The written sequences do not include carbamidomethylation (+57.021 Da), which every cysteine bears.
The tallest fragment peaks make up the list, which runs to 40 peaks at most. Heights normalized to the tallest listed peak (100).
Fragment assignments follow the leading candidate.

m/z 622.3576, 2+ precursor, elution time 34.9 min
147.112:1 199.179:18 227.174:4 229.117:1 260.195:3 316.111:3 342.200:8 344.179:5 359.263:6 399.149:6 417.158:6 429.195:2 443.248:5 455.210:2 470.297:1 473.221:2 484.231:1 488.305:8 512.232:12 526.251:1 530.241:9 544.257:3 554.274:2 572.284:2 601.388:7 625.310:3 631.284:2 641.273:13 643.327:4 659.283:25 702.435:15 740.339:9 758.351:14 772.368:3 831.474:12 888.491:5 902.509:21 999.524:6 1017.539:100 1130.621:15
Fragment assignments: 147.112: y(1) +K; 260.195: y(2) +I; 359.263: y(3) +V; 488.305: y(4) +E; 601.388: y(5) +L; 702.435: y(6) +T; 831.474: y(7) +E; 902.509: y(8) +A; 1017.539: y(9) +D; 1130.621: y(10) +I; 227.174: b(2) +II; 342.200: b(3) +D; 643.327: b(6) +AET; 470.297: y(4)-H2O; 443.248: y(8)-NH3^2; 999.524: y(9)-H2O; 625.310: b(6)-H2O; 199.179: a(2); 229.117: internal-ID; 316.111: internal-DAE; 344.179: internal-ETL; 417.158: internal-DAET; 429.195: internal-IDAE; 473.221: internal-ETLE
Rank 1: IIDAETLEVIK
Confidence: 99%
Modifications: none
Error: -5.2 ppm
Explained intensity: 70%
Backbone bonds with an ion: 10 of 10
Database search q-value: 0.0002

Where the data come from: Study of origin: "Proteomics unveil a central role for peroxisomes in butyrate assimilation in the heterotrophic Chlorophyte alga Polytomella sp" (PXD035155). The analysed material came from Polytomella sp. SAG 198.80. Sample conditions: strain: SAG 198.80; material: cells; medium: HAP medium with acetate (1 gC/L); time: exponential growth phase. The proteins had been digested by trypsin. Note that the instrument was Q Exactive HF.